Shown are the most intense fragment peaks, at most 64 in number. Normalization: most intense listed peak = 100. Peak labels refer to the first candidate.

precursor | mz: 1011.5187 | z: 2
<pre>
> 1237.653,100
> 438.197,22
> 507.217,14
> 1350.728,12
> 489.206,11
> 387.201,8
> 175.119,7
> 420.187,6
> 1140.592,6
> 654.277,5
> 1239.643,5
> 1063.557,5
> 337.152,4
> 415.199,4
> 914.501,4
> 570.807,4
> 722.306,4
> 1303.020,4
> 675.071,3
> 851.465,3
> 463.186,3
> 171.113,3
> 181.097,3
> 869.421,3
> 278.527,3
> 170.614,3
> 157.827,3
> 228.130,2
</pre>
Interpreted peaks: y1 +R at 175.119, y3 +PD at 387.201, y8 at 914.501, y10 +PE at 1140.592, y10(2+) at 570.807, y11 +P at 1237.653, y12 +L at 1350.728, b4 at 337.152, b5 +T at 438.197, b5-H2O at 420.187, b6-H2O at 507.217, b7-H2O at 654.277
Potential peptides:
1. [-17.0265]-QGAPTSFLPPEASQLKPDR (90%)
Modified residues: cyclisation to pyroglutamate on the N-terminus
Error: +0.5 ppm
Share of listed intensity explained: 75%
Bond coverage: 8 of 18
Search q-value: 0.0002
Source protein: Heterogeneous nuclear ribonucleoprotein U-like protein 1 (HNRNPUL1, Q9BUJ2)
Position in protein: 147-165
Protein's organism: Homo sapiens
Observed mass: 2021.023 Da
Order not fixed by the main ion series: Q1-P4, S6-F7, P10-E11, A12-K16, P17-D18

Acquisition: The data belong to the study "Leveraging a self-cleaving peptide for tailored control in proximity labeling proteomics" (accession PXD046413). Sample organism: Homo sapiens. Sample details: material: cells; extract: streptavidin pull-down of biotinylated proteins. The protease used was trypsin. Acquisition instrument: Q Exactive HF. These are deconvoluted peaks, so an ion of higher charge, the precursor included, can appear at its 1+ m/z.